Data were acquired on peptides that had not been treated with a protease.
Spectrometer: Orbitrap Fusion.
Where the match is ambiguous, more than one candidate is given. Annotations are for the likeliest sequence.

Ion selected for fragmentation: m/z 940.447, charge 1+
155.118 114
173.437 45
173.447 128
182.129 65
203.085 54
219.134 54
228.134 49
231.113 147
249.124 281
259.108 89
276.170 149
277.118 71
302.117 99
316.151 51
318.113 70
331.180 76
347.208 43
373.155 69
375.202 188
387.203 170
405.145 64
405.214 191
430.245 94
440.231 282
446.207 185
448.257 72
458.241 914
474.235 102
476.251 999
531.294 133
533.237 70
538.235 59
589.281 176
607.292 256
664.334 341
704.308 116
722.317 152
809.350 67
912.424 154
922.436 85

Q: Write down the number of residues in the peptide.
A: Number of residues: 8.

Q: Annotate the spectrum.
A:
y2 +SI: 219.13
y6: 664.33
b2 +EF: 277.12
b3 +K: 405.21
b4 +A: 476.25
b5 +M: 607.29
b6 +D: 722.32
b7 +S: 809.35
y3-H2O: 316.15
b4-H2O: 458.24
b5-H2O: 589.28
b6-H2O: 704.31
a2: 249.12
a4: 448.26
precursor-H2O: 922.44
int. AM: 203.09
int. FK: 276.17
int. AMD: 318.11
int. KAM: 331.18
int. FKA: 347.21
int. AMDS: 405.15
int. KAMD: 446.21

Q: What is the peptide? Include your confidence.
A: EFKAMDSI, 99%

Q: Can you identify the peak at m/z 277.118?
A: The annotation at m/z 277.118 is b2, which stands for the first 2 residues (EF), charge 1+.